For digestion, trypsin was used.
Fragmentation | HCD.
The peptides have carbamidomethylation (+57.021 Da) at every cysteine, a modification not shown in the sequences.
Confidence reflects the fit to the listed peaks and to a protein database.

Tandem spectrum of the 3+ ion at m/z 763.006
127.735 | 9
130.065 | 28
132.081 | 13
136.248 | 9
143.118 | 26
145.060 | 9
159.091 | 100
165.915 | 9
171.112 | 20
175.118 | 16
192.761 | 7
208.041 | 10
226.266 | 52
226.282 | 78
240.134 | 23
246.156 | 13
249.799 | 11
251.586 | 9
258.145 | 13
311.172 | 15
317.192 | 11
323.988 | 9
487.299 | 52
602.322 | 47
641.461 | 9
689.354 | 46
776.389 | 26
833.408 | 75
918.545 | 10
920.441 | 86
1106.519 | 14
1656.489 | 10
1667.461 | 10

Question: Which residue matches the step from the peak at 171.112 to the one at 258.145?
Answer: Delta = 87.033; match: serine (S) (residue mass 87.032).

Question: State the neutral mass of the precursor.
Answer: 2285.996 Da, from (m/z − 1.00728) × 3.

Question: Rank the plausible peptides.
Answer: GLSADSSSGSSSGTWSGSSN(+0.98)GLAAR [0.99]

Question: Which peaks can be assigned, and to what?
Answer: a2 at 143.12; int(SG) at 145.06; imm W at 159.09; b2 at 171.11; y1 at 175.12; b3-H2O at 240.13; y2 at 246.16; b3 at 258.15; b4-H2O at 311.17; y3 at 317.19; y5 at 487.30; y6 at 602.32; y7 at 689.35; y8 at 776.39; y9 at 833.41; y10 at 920.44; y11 at 1106.52

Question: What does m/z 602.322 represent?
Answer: That peak, m/z 602.322, is y6: the last 6 residues (NGLAAR), charge 1+.

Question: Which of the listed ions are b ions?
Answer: b2 and b3.

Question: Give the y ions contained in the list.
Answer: y1, y2, y3, y5, y6, y7, y8, y9, y10 and y11.

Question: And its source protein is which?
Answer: Uncharacterized protein (CHLRE_11g467692v5, A0A2K3D7P9, Chlamydomonas reinhardtii), residues 289 to 313.